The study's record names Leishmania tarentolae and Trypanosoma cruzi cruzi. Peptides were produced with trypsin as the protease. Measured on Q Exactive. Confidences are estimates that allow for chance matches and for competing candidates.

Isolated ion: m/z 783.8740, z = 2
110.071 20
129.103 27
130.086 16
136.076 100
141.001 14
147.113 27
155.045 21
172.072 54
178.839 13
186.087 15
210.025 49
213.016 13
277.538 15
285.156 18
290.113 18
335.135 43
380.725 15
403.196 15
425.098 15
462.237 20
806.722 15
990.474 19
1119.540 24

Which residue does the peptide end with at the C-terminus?
That is lysine (K).

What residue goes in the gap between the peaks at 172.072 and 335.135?
Peak-to-peak difference 163.063; matches tyrosine (Y), residue mass 163.063.

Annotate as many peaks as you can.
y1 at 147.113; y3 at 462.237; y8 at 990.474; y9 at 1119.540; b2 at 172.072; b3 at 335.135; y1-18 at 129.103; y1-17 at 130.086; b2-17 at 155.045; Y immonium at 136.076

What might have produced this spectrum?
GNYIETQDAIWEK
Estimated probability: 99%
Not ruled out: none

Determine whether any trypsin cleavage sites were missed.
Zero missed sites.